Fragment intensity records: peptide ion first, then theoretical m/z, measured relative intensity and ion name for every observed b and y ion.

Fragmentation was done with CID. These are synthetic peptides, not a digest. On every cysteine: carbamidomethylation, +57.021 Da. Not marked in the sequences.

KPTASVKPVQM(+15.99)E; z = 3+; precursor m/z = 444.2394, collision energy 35
148.060:109 (y1)
226.155:21 (b2)
243.140:36 (b5^2+)
292.674:12 (b6^2+)
295.096:239 (y2)
327.203:8 (b3)
356.721:207 (b7^2+)
374.189:47 (y6^2+)
398.240:35 (b4)
405.248:37 (b8^2+)
423.154:904 (y3)
454.782:170 (b9^2+)
467.239:24 (y8^2+)
485.272:36 (b5)
518.811:637 (b10^2+)
522.223:12 (y4)
553.282:19 (y10^2+)
584.340:290 (b6)
592.329:999 (b11^2+)
601.808:100 (y11^2+)
619.276:155 (y5)
712.435:21 (b7)
747.371:19 (y6)
809.488:1 (b8)
846.439:6 (y7)
908.556:1 (b9)
1036.615:1 (b10)

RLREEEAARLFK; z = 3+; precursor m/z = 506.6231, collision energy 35
147.113:49 (y1)
204.136:21 (y3^2+)
213.650:228 (b3^2+)
270.192:100 (b2)
278.172:305 (b4^2+)
282.187:14 (y4^2+)
294.181:119 (y2)
342.693:999 (b5^2+)
353.224:103 (y6^2+)
407.214:752 (b6^2+)
407.265:752 (y3)
426.294:165 (b3)
442.733:254 (b7^2+)
478.251:325 (b8^2+)
482.267:266 (y8^2+)
546.788:57 (y9^2+)
555.336:48 (b4)
556.302:211 (b9^2+)
563.366:54 (y4)
634.404:173 (y5)
681.380:145 (y11^2+)
684.379:34 (b5)
686.378:146 (b11^2+)
705.441:370 (y6)
813.421:24 (b6)
834.483:248 (y7)
884.458:403 (b7)
955.496:11 (b8)
963.526:97 (y8)
1092.568:32 (y9)
1111.597:1 (b9)
1224.681:1 (b10)

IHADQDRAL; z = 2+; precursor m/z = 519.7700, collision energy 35
203.139:2 (y2)
219.111:2 (b4^2+)
251.150:487 (b2)
283.140:1 (b5^2+)
322.187:103 (b3)
359.180:53 (y6^2+)
359.240:53 (y3)
418.704:43 (b7^2+)
437.214:76 (b4)
454.223:136 (b8^2+)
463.228:859 (y8^2+)
474.267:30 (y4)
565.273:16 (b5)
602.326:123 (y5)
680.300:38 (b6)
717.353:180 (y6)
788.390:999 (y7)
836.401:3 (b7)
907.438:4 (b8)
925.449:8 (y8)

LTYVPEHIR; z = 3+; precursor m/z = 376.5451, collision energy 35
175.119:102 (y1)
213.135:14 (y3^2+)
215.139:280 (b2)
288.203:20 (y2)
326.182:256 (y5^2+)
420.716:7 (b7^2+)
425.262:24 (y3)
457.248:999 (y7^2+)
507.772:419 (y8^2+)
554.305:13 (y4)
651.357:181 (y5)
750.426:10 (y6)

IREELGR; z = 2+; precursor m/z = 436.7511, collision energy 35
175.119:255 (y1)
232.140:91 (y2)
270.192:181 (b2)
302.158:2 (y5^2+)
321.184:5 (b5^2+)
345.224:836 (y3)
349.695:7 (b6^2+)
380.209:215 (y6^2+)
399.235:163 (b3)
474.267:317 (y4)
528.278:779 (b4)
603.310:999 (y5)
641.362:369 (b5)
698.383:552 (b6)
759.411:2 (y6)

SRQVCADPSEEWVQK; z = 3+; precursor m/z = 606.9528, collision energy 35
236.137:7 (b4^2+)
244.140:30 (b2)
275.171:32 (y2)
316.153:48 (b5^2+)
345.184:7 (y5^2+)
351.671:75 (b6^2+)
372.199:25 (b3)
374.240:43 (y3)
409.185:381 (b7^2+)
409.706:116 (y6^2+)
453.222:11 (y7^2+)
457.711:46 (b8^2+)
471.267:156 (b4)
501.748:999 (y8^2+)
559.262:126 (y9^2+)
560.319:134 (y4)
565.748:135 (b10^2+)
594.780:271 (y10^2+)
630.270:117 (b11^2+)
631.298:104 (b5)
674.796:67 (y11^2+)
689.362:117 (y5)
702.335:97 (b6)
723.309:103 (b12^2+)
724.330:22 (y12^2+)
772.844:167 (b13^2+)
788.359:21 (y13^2+)
817.362:733 (b7)
818.404:333 (y6)
836.873:361 (b14^2+)
866.410:6 (y14^2+)
905.436:65 (y7)
914.415:7 (b8)
1001.447:13 (b9)
1002.489:299 (y8)
1117.516:27 (y9)
1130.490:4 (b10)
1188.553:10 (y10)
1259.532:2 (b11)
1445.611:1 (b12)

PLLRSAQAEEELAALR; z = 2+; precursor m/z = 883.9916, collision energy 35
288.203:39 (y2)
324.228:72 (b3)
359.240:82 (y3)
419.251:35 (b8^2+)
430.277:75 (y4)
480.329:250 (b4)
483.772:58 (b9^2+)
501.267:23 (y9^2+)
543.361:703 (y5)
548.293:120 (b10^2+)
565.296:17 (y10^2+)
567.361:72 (b5)
612.815:422 (b11^2+)
638.398:121 (b6)
644.331:45 (y12^2+)
669.357:201 (b12^2+)
672.404:564 (y6)
704.875:211 (b13^2+)
722.381:154 (y13^2+)
740.394:107 (b14^2+)
766.457:287 (b7)
778.923:185 (y14^2+)
801.446:775 (y7)
835.465:94 (y15^2+)
837.494:288 (b8)
930.489:286 (y8)
966.537:671 (b9)
1001.526:497 (y9)
1095.579:640 (b10)
1129.585:224 (y10)
1200.622:426 (y11)
1224.622:948 (b11)
1287.654:999 (y12)
1337.706:196 (b12)
1408.743:291 (b13)
1443.755:7 (y13)
1479.780:303 (b14)
1556.839:5 (y14)
1592.864:528 (b15)